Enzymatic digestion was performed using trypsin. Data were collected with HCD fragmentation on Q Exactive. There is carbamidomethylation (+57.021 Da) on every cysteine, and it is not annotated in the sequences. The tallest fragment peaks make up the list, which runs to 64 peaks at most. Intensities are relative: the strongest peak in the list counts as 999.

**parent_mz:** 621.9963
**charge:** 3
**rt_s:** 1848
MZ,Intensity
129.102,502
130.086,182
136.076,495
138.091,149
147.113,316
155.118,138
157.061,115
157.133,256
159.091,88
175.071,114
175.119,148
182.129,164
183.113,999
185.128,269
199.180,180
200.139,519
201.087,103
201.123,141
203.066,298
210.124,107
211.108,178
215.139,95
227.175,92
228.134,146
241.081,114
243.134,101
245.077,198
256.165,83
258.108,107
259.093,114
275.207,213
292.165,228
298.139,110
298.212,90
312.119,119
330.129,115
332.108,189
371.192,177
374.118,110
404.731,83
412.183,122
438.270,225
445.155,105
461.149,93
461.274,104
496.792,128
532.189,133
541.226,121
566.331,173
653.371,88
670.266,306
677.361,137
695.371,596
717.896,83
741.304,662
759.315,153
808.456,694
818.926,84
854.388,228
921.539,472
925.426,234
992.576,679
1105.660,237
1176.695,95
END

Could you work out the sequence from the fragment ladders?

Precursor (3+) at m/z 621.9963: neutral mass 1862.967 Da.

y-ion series, C-terminus onward, starting at 19.018 (water plus a proton):
y1 147.113: +128.095 = K
y2 275.207: +128.094 = K
y3 438.270: +163.063 = Y
y4 566.331: +128.061 = Q
y5 695.371: +129.040 = E
y6 808.456: +113.085 = L/I
y7 921.539: +113.083 = L/I
y8 992.576: +71.037 = A
y9 1105.660: +113.084 = L/I
y10 1176.695: +71.035 = A
MH+ exceeds the last y ion by 687.28, corresponding to residues not identified by this step

From the N-terminus, the b series, with one proton (1.007) as its origin:
b2 228.134: +227.127 = a mass that would fit A + R, or L/I + N, or Q + V
b 759.315: +531.181 = residues not identified by this step

Joining the ladders at b 228.134 and y 1176.695: 460.15 = residues not identified by this step

So far the sequence reads {227.127}{460.15}ALALLEQYKK, with masses in place of the unread parts. I and L are not distinguished.

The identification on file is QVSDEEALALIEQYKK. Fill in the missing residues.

Gap 227.127 -> QV (227.127)
Gap 460.15 -> SDEE (460.144)
Calculated mass 1862.963 Da; observed 1862.967 Da.

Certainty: 0.99
Marked peaks:
808.456 → y6
992.576 → y8
741.304 → b7-H2O
695.371 → y5
200.139 → a2
129.102 → y1-H2O
136.076 → immonium Y
921.539 → y7
147.113 → y1
670.266 → b6-H2O
203.066 → internal SD
185.128 → internal AL
157.133 → internal AL-CO
1105.660 → y9
925.426 → b9-H2O
292.165 → internal YK
854.388 → b8-H2O
438.270 → y3
275.207 → y2
245.077 → internal DE
332.108 → internal SDE
130.086 → y1-NH3
199.180 → internal LI-CO
211.108 → b2-NH3
371.192 → internal IEQ
566.331 → y4
759.315 → b7
228.134 → b2
677.361 → y5-H2O
496.792 → y8²⁺
412.183 → b4-H2O
541.226 → b5-H2O
312.119 → internal EEA-H2O
330.129 → internal EEA
259.093 → internal EE
175.071 → internal SD-CO
241.081 → internal EE-H2O
374.118 → internal DEE
298.139 → b3-NH3
258.108 → internal EQ
210.124 → b2-H2O
445.155 → internal DEEA
461.274 → y7²⁺
201.087 → internal EA
243.134 → internal IE
1176.695 → y10
215.139 → internal IE-CO
461.149 → internal SDEE
227.175 → internal LI
298.212 → internal LAL
653.371 → y11²⁺
818.926 → y14²⁺
717.896 → y12²⁺
404.731 → y6²⁺
256.165 → internal ALA